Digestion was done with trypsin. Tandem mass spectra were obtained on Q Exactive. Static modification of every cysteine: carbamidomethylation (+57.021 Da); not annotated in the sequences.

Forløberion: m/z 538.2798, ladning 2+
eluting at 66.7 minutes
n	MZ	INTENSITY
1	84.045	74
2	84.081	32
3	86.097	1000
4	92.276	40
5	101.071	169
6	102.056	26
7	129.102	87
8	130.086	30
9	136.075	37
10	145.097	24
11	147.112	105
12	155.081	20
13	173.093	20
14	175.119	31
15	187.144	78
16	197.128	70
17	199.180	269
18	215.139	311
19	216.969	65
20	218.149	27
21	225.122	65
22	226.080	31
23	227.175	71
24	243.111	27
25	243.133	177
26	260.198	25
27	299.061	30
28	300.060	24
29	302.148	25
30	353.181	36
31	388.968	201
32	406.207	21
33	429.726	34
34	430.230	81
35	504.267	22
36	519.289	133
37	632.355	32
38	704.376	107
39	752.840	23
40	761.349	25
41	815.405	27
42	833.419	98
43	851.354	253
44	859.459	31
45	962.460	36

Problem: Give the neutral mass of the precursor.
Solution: Applying (m/z − 1.00728) × 2 yields 1074.545 Da.

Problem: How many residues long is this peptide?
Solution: The peptide is 9 residues long.

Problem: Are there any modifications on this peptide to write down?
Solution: No, there is none to report.

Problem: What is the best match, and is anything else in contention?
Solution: IEETVDEIK
ID confidence: confident, 98%

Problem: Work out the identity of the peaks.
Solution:
* 84.045 = immonium E-H2O
* 84.081 = immonium K-NH3
* 86.097 = immonium L/I
* 102.056 = immonium E
* 129.102 = y1-H2O
* 130.086 = y1-NH3
* 147.112 = y1
* 215.139 = a2
* 225.122 = b2-H2O
* 243.133 = b2
* 260.198 = y2
* 504.267 = y4
* 704.376 = y6
* 815.405 = y7-H2O
* 833.419 = y7
* 962.460 = y8